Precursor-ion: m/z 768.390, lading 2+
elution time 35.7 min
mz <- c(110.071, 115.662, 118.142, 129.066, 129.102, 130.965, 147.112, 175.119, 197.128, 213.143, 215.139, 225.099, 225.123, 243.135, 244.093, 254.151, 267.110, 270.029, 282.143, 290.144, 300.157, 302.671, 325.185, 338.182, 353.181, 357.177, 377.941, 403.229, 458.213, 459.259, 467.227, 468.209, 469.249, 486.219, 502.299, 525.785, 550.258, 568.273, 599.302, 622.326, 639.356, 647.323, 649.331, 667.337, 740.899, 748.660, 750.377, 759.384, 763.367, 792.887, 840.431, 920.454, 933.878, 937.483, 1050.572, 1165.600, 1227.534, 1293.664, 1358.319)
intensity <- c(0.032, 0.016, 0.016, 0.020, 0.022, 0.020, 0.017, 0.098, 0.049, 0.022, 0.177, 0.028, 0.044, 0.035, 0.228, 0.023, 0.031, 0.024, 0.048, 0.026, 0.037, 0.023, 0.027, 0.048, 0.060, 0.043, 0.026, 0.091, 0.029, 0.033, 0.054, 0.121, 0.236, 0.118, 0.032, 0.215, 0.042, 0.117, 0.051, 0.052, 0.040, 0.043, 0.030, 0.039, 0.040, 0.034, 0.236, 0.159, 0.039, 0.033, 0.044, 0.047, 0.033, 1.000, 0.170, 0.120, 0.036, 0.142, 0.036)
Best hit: EIGADLPSNHVIDR (almost certain)
Chemical formula: C65H106N20O23
Theoretical neutral mass: 1534.7740 Da
Organism: Homo sapiens
Residues the ladder does not order: E1-I2, S8-N9
Marked peaks: 175.119 y1, 290.144 y2, 403.229 y3, 502.299 y4, 639.356 y5, 840.431 y7, 937.483 y8, 469.249 y8^2, 1050.572 y9, 525.785 y9^2, 1165.600 y10, 1293.664 y12, 647.323 y12^2, 243.135 b2, 300.157 b3, 486.219 b5, 599.302 b6, 622.326 y5-NH3, 920.454 y8-NH3, 225.123 b2-H2O, 282.143 b3-H2O, 353.181 b4-H2O, 468.209 b5-H2O, 215.139 a2, 759.384 prec-H2O^2, 129.066 int(GA), 244.093 int(GAD), 357.177 int(IGAD), 110.071 immonium H

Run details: The sample was sourced from Homo sapiens. Acquired with HCD fragmentation.